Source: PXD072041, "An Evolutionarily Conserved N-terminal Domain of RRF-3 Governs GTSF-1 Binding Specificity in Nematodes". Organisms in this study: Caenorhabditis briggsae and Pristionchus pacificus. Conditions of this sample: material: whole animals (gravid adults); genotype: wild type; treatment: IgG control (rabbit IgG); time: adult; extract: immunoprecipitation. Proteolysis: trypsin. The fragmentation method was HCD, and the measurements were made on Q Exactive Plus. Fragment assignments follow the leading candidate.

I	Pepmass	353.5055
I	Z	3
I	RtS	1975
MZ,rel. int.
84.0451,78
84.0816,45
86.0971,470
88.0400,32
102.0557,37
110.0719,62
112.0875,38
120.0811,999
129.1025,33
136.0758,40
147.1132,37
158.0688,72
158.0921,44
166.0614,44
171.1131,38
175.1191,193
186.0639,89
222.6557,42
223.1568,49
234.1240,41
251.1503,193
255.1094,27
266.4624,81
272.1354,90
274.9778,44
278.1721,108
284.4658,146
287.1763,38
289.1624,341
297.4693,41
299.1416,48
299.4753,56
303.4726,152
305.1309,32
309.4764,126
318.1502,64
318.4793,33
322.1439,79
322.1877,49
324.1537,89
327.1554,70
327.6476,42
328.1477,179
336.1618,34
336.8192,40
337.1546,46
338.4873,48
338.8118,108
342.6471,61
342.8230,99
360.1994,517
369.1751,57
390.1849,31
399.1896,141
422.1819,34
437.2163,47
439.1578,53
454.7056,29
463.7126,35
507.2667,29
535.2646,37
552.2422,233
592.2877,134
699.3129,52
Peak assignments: 86.0971 -> immonium L/I, 88.0400 -> immonium D, 110.0719 -> immonium H, 112.0875 -> immonium R-NH3, 120.0811 -> immonium F, 158.0921 -> y1-NH3, 175.1191 -> y1, 223.1568 -> a2, 251.1503 -> b2, 272.1354 -> y2-NH3, 289.1624 -> y2, 322.1877 -> b3, 360.1994 -> y3, 437.2163 -> b4, 439.1578 -> HADD internal, 507.2667 -> y4, 552.2422 -> b5, 699.3129 -> b6
Candidates, best first:
1) LHADDFANR (confidence 0.99)
Modifications: none; Elemental formula: C45H67N15O15; Matched intensity: 54%; Protein: Pqn-22 (WBGene00091797, A0A2A6C496); Organism: Pristionchus pacificus; Observed mass: 1057.495 Da